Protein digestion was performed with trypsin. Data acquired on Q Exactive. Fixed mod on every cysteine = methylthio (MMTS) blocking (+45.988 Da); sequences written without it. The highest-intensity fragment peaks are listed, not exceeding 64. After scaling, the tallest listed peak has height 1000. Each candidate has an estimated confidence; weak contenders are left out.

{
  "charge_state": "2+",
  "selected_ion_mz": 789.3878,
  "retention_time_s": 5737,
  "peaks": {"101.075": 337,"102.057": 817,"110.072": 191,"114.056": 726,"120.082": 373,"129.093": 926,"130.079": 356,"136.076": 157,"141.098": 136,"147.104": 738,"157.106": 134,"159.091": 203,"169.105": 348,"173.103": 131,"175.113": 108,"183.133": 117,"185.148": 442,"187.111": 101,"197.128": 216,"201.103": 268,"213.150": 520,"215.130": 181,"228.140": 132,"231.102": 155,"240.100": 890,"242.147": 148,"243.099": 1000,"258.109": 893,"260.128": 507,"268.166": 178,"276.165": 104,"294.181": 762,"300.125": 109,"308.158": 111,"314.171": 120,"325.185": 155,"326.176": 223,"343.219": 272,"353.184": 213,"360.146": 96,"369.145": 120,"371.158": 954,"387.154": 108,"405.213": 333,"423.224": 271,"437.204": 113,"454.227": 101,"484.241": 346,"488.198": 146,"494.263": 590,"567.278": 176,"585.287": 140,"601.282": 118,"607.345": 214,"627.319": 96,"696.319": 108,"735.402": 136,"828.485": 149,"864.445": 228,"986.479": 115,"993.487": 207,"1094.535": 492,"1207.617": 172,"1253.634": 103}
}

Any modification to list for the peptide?
Reportable modification: yes; acetylation on the N-terminus.

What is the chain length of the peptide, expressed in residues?
Peptide length = 13 residues.

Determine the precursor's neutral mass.
1576.761 Da, the result of (m/z minus 1.00728) times 2.

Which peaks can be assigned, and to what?
| m/z | ion |
|---|---|
| 114.06 | b1+ |
| 120.08 | imm F |
| 243.10 | b2+ |
| 294.18 | y2+ |
| 314.17 | internal IAE |
| 371.16 | b3+ |
| 387.15 | internal EEQ |
| 405.21 | y3-H2O+ |
| 423.22 | y3+ |
| 484.24 | b4+ |
| 488.20 | internal TEEQ |
| 494.26 | y4+ |
| 567.28 | b5-H2O+ |
| 585.29 | b5+ |
| 607.35 | y5+ |
| 696.32 | b6-H2O+ |
| 735.40 | y6+ |
| 864.45 | y7+ |
| 993.49 | y8+ |
| 1094.54 | y9+ |
| 1207.62 | y10+ |

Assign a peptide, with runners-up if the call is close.
(ac)-AEQLTEEQIAEFK (99%)

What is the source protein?
Calmodulin-1 (PCM1, P13868), residues 2 to 14; it is shared, with other genes numbering 2.

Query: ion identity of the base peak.
At m/z 243.099 the ion is b2+, which denotes the first 2 residues (AE), charge 1+.